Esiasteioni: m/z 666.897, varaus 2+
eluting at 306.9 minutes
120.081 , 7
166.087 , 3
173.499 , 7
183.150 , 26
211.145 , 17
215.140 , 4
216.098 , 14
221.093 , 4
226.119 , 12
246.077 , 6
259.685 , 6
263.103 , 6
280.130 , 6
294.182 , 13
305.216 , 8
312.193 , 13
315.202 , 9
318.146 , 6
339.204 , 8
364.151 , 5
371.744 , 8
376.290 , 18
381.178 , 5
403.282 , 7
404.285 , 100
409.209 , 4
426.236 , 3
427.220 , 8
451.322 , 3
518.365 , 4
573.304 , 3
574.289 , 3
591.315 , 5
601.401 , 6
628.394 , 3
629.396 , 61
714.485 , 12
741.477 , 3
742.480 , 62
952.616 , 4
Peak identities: 166.09 y1 +F, 280.13 y2 +N, 381.18 y3 +T, 591.32 y5 +PI, 404.29 b1 +(+304.21)-V, 629.40 b3 +PQ, 742.48 b4 +L, 952.62 b6 +PI, 263.10 y2-NH3, 364.15 y3-NH3, 573.30 y5-H2O, 574.29 y5-NH3, 376.29 a1, 601.40 a3, 714.49 a4, 183.15 int. LP-CO, 211.15 int. LP, 215.14 int. IT, 216.10 int. TN, 226.12 int. PQ, 294.18 int. PIT-H2O, 312.19 int. PIT, 339.20 int. PQL, 426.24 int. PITN, 120.08 Imm-F, 305.22 tag ion
Proposed peptides:
  (+304.21)-VPQLPITNF (confidence 0.99)
Bond coverage: 6 of 8
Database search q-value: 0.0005
Taxon: Mus musculus
Measured neutral mass: 1331.779 Da
Residues whose order the peaks leave open: P2-Q3, P5-I6

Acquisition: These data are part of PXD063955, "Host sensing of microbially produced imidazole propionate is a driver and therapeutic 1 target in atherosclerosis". Sample from Mus musculus. enzyme=trypsin. Mass spectrometer: Orbitrap Fusion. Fragmentation method: HCD.